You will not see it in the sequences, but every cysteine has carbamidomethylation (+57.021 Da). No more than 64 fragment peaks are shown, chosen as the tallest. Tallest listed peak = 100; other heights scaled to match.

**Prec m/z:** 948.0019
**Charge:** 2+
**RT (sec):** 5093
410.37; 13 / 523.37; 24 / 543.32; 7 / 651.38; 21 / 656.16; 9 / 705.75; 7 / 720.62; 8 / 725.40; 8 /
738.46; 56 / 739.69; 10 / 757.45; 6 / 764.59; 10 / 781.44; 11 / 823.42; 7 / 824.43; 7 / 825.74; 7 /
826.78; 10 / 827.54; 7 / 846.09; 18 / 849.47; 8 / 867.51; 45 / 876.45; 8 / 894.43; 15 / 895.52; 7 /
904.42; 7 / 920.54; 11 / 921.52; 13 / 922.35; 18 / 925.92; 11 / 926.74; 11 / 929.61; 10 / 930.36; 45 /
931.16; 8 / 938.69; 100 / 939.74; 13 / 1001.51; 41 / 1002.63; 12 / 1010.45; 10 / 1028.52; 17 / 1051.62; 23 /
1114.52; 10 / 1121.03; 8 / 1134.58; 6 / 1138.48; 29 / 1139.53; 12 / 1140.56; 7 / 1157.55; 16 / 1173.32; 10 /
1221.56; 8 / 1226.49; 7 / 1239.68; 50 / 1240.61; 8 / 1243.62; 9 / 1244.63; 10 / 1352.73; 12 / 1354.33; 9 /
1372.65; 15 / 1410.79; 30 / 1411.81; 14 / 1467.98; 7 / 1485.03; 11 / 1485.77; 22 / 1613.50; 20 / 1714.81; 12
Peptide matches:
  LENWITSLAESQLQTR(+6) (almost certain)
Formula: C76[13C]6H133N23O28
Theoretical neutral mass: 1893.9892 Da
Precursor mass error: +0.0 ppm
Explained intensity: 44%
Backbone bonds with an ion: 10 of 15
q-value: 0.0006
Protein match: Signal transducer and activator of transcription 3 (Stat3, P42227)
Location: 263-278
Residues whose order the peaks leave open: L1-W4, L8-A9, Q14-T15
Explained peaks: y3 410.37, y4 523.37, y5 651.38, y6 738.46, y7 867.51, y9 1051.62, y10 1138.48, y11 1239.68, y12 1352.73, b4 543.32, b6 757.45, b9 1028.52, b10 1157.55, b11 1244.63, b12 1372.65, b13 1485.77, b15 1714.81, y7-18 849.47, y8-18 920.54, y8-17 921.52, b9-18 1010.45, b11-18 1226.49, y10 isotope 1139.53, y11 isotope 1240.61

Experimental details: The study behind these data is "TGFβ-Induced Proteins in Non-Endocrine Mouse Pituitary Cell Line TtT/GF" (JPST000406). organism=Mus musculus. Sample details: strain: TtT/GF; material: cultured cells; silac mix: vehicle (light) and SB431542 TGFβ receptor I inhibitor (heavy); fraction: fraction 3. The protein sample was treated with trypsin for digestion. The instrument was LTQ Orbitrap. MS2 resolution: low (0.5 m/z tolerance).